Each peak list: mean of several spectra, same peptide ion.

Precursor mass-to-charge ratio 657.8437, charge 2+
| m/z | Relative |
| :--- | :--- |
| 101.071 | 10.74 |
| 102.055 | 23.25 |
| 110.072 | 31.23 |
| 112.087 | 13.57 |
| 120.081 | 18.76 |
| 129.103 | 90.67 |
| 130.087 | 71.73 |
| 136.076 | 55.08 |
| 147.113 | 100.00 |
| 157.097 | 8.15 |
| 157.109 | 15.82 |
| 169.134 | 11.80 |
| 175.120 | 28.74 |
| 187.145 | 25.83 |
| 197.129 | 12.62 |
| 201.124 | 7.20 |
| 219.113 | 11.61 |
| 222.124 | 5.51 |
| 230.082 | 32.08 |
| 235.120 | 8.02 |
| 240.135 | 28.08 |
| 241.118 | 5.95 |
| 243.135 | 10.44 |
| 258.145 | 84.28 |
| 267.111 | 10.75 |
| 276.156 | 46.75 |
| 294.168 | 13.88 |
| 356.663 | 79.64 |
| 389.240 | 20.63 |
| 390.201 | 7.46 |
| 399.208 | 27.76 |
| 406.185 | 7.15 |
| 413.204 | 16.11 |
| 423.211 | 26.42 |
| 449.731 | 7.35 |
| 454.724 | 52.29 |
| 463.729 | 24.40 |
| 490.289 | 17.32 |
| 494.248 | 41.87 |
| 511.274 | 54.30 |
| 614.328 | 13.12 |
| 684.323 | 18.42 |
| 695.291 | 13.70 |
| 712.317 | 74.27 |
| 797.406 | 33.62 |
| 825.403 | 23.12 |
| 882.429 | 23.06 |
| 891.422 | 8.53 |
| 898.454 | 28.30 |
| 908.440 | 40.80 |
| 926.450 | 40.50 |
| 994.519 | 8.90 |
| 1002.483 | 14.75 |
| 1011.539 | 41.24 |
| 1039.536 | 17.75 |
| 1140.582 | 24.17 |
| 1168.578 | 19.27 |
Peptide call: RHEAW(diox)ITLEK (99%)
Chemical formula: C58H91N17O18
Monoisotopic mass: 1313.6728 Da
Species: Escherichia coli
Peak identities:
* 102.055 = immonium E
* 110.072 = immonium H
* 112.087 = immonium R-NH3
* 129.103 = y1-H2O
* 130.087 = y1-NH3
* 147.113 = y1
* 243.135 = internal-LE
* 258.145 = y2-H2O
* 267.111 = internal-HE
* 276.156 = y2
* 294.168 = b2
* 356.663 = b5++
* 389.240 = y3
* 406.185 = b3-NH3
* 413.204 = b6++
* 423.211 = b3
* 454.724 = b7-H2O++
* 463.729 = b7++
* 490.289 = y4
* 494.248 = b4
* 684.323 = a5
* 695.291 = b5-NH3
* 712.317 = b5
* 797.406 = a6
* 825.403 = b6
* 898.454 = a7
* 908.440 = b7-H2O
* 926.450 = b7
* 1011.539 = a8
* 1039.536 = b8
* 1140.582 = y9-H2O
* 1168.578 = b9

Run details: Source organism: Escherichia coli. Peptide fragmentation: HCD.